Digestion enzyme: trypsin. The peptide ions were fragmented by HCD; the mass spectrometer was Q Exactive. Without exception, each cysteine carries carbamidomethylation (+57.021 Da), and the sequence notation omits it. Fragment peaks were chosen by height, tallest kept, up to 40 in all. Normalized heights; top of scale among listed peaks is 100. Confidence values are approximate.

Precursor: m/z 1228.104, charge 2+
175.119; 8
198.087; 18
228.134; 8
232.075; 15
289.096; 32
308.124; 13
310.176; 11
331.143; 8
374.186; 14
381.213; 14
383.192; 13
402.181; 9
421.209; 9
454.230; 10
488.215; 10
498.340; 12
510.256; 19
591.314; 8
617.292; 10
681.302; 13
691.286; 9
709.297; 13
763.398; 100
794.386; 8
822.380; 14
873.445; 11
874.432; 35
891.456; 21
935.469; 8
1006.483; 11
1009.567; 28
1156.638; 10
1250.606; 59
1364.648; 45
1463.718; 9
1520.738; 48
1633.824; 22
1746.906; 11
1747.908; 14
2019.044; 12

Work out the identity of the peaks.
ion	m/z
y2 +YK	310.176
y3 +A	381.213
y4 +E	510.256
y7 +PGV	763.398
y8 +Q	891.456
y9 +D	1006.483
y11 +PF	1250.606
y12 +N	1364.648
y13 +V	1463.718
y14 +G	1520.738
y15 +L	1633.824
y16 +L	1746.906
b2 +AC	232.075
b3 +G	289.096
b4 +I	402.181
b7 +SGY	709.297
b8 +L	822.380
b9 +L	935.469
y5-H2O	591.314
y8-H2O	873.445
y8-NH3	874.432
y11-NH3++	617.292
b7-H2O	691.286
a4	374.186
a7	681.302
a8	794.386
SGY internal	308.124
CGI internal	331.143
PGVE internal	383.192
ISGY internal	421.209
PGVEA internal	454.230
PFDQ internal	488.215
y16 isotope	1747.908

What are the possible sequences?
ACGISGYLLGVNPFDQPGVEAYK
Chance of being right: 0.99